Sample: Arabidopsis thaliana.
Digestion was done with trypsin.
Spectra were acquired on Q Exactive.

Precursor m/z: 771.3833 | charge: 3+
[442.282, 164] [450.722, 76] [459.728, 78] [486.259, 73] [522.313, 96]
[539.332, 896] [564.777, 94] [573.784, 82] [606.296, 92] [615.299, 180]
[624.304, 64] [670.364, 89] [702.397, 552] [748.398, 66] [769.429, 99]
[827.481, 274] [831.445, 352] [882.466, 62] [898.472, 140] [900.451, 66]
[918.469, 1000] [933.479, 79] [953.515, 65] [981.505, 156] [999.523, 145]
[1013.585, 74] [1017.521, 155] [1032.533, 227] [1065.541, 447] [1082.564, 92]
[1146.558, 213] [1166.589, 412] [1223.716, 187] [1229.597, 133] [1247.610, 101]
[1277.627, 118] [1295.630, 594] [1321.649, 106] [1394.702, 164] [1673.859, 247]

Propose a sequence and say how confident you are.
1) M(ox)TPTKPM(ox)VVETFSEYPPLGR: 0.99

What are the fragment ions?
y4 at 442.282, b8-18^2+ at 450.722, b8^2+ at 459.728, y5-17 at 522.313, y5 at 539.332, b10-18^2+ at 564.777, b10^2+ at 573.784, b11-18^2+ at 615.299, b11^2+ at 624.304, internal-PTKPM(ox)V at 670.364, y6 at 702.397, y7 at 831.445, y8-18 at 900.451, y8 at 918.469, y16^2+ at 933.479, b9-64 at 953.515, b9 at 1017.521, y18^2+ at 1032.533, y9 at 1065.541, b10-64 at 1082.564, b10 at 1146.558, y10 at 1166.589, b11-18 at 1229.597, b11 at 1247.610, y11-18 at 1277.627, y11 at 1295.630, y12 at 1394.702, y15-64 at 1673.859

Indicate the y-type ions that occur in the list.
y4, y5, y6, y7, y8, y9, y10, y11, y12, y16 and y18.